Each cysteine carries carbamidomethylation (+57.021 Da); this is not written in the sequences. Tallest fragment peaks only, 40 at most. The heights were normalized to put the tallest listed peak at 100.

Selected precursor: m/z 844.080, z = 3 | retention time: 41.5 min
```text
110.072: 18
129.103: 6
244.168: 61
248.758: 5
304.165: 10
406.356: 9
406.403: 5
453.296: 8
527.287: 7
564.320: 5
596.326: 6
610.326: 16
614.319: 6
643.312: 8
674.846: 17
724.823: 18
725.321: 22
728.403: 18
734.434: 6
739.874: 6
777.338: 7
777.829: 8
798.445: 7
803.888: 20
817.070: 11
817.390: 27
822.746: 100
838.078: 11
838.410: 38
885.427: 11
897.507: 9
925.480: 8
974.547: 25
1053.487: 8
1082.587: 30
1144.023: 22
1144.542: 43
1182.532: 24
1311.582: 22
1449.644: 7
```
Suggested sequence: RQPVM(ox)VAVGQHEEEYFSGPEPK (0.99)
PTMs: oxidation on M5
Chemical formula: C111H168N30O36S
Calculated monoisotopic mass: 2529.1958 Da
Explained intensity: 69%
Bonds covered: 11 of 21
Residues the ladder does not order: R1-A7, G9-Q10, G18-E20, P21-K22
Ion assignments: imm(H) (110.072) | y1-H2O (129.103) | y2 (244.168) | y5 (527.287) | b11++ (610.326) | y6 (614.319) | b12++ (674.846) | y12++ (724.823) | y12++ isotope (725.321) | b7-CH4SO (734.434) | b7 (798.445) | b14++ (803.888) | parent-CH4SO+++ (822.746) | parent-H2O+++ (838.078) | parent-NH3+++ (838.410) | b15++ (885.427) | b8 (897.507) | y9 (1053.487) | b10 (1082.587) | b20++ (1144.023) | y10 (1182.532) | y11 (1311.582)

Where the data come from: Sample species: Homo sapiens. The peptides result from digestion with trypsin. Fragmented by HCD.